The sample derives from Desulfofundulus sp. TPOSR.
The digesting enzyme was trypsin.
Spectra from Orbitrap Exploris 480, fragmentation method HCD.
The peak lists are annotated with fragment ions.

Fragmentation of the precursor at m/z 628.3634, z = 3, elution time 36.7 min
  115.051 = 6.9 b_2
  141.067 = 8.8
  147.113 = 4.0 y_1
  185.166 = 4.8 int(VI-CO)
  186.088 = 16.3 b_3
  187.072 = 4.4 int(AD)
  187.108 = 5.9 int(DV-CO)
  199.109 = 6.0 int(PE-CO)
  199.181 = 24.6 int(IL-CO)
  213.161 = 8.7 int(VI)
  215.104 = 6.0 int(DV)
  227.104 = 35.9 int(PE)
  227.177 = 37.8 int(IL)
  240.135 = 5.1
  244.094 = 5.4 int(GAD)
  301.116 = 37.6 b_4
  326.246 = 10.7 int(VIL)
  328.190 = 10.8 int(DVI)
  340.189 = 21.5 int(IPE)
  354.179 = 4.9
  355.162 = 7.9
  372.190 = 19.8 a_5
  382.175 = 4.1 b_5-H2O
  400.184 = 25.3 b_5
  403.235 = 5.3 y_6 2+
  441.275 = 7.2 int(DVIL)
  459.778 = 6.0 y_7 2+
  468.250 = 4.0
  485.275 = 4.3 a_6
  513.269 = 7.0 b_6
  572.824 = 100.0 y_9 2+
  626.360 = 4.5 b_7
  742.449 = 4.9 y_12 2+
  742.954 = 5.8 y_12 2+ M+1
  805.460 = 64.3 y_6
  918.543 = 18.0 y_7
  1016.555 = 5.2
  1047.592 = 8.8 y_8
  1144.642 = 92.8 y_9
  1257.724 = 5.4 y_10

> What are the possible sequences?
1. GGADVILIPEIPYRIEK: near certain, 99%

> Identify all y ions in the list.
y1, y6, y7, y8, y9, y10 and y12.

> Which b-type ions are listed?
b2, b3, b4, b5, b6 and b7.

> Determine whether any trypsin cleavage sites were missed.
1 skipped, after R14.

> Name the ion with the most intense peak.
At m/z 572.824: y_9 2+, corresponding to the last 9 residues (PEIPYRIEK), charge 2+.